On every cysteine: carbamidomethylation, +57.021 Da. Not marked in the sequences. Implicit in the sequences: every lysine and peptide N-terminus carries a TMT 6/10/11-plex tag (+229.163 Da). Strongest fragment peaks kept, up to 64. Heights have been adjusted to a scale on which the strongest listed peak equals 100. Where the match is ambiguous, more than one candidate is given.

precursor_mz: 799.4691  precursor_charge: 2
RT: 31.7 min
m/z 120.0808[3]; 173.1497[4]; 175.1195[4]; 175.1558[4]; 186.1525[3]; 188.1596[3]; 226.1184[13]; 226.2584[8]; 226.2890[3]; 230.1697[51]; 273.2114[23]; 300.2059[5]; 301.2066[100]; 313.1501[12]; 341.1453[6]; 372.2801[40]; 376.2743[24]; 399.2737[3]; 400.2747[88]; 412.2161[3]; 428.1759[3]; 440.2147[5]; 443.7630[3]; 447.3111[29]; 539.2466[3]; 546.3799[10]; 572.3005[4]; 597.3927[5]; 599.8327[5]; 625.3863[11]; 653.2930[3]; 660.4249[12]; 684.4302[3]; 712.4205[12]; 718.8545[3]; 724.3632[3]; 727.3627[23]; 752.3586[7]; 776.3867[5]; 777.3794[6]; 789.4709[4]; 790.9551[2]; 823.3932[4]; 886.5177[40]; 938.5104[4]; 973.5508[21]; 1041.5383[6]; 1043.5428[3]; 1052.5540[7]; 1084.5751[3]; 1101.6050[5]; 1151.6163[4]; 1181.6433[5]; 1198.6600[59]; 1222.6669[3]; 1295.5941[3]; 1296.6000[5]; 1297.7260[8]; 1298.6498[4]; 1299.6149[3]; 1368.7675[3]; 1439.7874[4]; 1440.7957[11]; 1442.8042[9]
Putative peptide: AVPQSPENVAK
Assignment confidence: very high, 99%
Precursor mass error: -0.3 ppm | Share of listed intensity explained: 80% | Bonds covered: 10 of 10 | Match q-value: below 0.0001 | Protein match: Intermembrane lipid transfer protein VPS13C (VPS13C, Q709C8) | Position in protein: 2067-2077 | Taxon: Homo sapiens | Precursor neutral mass: 1596.924 Da | Stretches of unproven order: none
Peaks accounted for: {"int. PQ": 226.1184, "whole tag": 230.1697, "a1": 273.2114, "b1": 301.2066, "int. PQS": 313.1501, "int. PEN": 341.1453, "a2": 372.2801, "y1": 376.2743, "b2": 400.2747, "int. VPQS": 412.2161, "int. SPEN": 428.1759, "int. PENV": 440.2147, "y6^2": 443.7630, "y2": 447.3111, "int. PQSPE": 539.2466, "y3": 546.3799, "a4": 597.3927, "y9^2": 599.8327, "b4": 625.3863, "y4": 660.4249, "b5": 712.4205, "y5": 789.4709, "precursor-NH3^2": 790.9551, "y6": 886.5177, "b7": 938.5104, "y7": 973.5508, "b8": 1052.5540, "y8-NH3": 1084.5751, "y8": 1101.6050, "b9": 1151.6163, "y9-NH3": 1181.6433, "y9": 1198.6600, "b10": 1222.6669, "y10": 1297.7260}

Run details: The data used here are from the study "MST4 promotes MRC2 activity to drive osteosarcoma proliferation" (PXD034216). Sample from Homo sapiens. Cell pellets lysed in SDT buffer, FASP trypsin digestion, TMT 6-plex labelling, high-pH reverse-phase fractionation, nanoLC C18 separation, Orbitrap data-dependent top10 HCD acquisition in positive mode. Sample details: strain: SaOS-2; material: osteosarcoma cells; tmt mix: MST4 overexpression and empty vector control, three replicates each. Proteins were cut into peptides with trypsin. Spectra were recorded on Orbitrap Fusion using HCD fragmentation.